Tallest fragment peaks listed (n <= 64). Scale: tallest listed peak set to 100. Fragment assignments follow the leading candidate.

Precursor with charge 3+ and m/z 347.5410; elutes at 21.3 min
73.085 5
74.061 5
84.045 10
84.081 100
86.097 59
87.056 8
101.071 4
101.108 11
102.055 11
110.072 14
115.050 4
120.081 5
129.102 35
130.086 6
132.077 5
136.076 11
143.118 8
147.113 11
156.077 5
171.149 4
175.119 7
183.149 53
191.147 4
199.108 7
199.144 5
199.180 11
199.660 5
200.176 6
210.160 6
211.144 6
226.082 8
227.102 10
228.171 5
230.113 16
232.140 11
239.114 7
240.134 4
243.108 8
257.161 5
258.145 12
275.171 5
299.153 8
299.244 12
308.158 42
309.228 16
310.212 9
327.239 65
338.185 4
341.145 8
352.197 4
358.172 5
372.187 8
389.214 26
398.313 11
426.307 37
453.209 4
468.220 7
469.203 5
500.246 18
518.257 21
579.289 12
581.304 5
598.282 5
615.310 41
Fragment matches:
- 147.113: y1 +K
- 74.061: y1++
- 275.171: y2 +Q
- 389.214: y3 +N
- 518.257: y4 +E
- 615.310: y5 +P
- 308.158: y5++
- 228.171: b2 +KV
- 327.239: b3 +V
- 426.307: b4 +V
- 129.102: y1-H2O
- 130.086: y1-NH3
- 257.161: y2-H2O
- 258.145: y2-NH3
- 372.187: y3-NH3
- 500.246: y4-H2O
- 598.282: y5-NH3
- 299.153: y5-H2O++
- 210.160: b2-H2O
- 211.144: b2-NH3
- 309.228: b3-H2O
- 310.212: b3-NH3
- 101.108: a1
- 200.176: a2
- 299.244: a3
- 398.313: a4
- 171.149: VV-CO internal
- 199.108: PE-CO internal
- 199.144: VV internal
- 227.102: PE internal
- 243.108: NQ internal
- 341.145: PEN internal
- 469.203: PENQ internal
- 84.045: imm E-H2O
- 84.081: imm K-NH3
- 87.056: imm N
- 101.071: imm Q
- 102.055: imm E
Candidate sequences: {"KVVVPENQK": 0.99}
Modifications: none; Elemental formula: C46H81N13O14; Calculated mass: 1039.6026 Da; Mass error: -1.4 ppm; Bonds covered: 7 of 8; Neutral mass: 1039.601 Da

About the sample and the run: The origin of the sample is Caenorhabditis elegans. Study of how proteasome loss changes ubiquitinated peptides in young adult Caenorhabditis elegans. Day-5 adult worms were fed control vector RNAi or rpn-6 RNAi, and diGly-modified peptides were enriched and quantified label-free. Sample conditions: material: whole worms; genotype: wild type; time: day 5 of adulthood; extract: diGly (K-ε-GG) peptide enrichment; treatment: vector RNAi (control). Digestion enzyme: trypsin. Instrument: Q Exactive HF, HCD.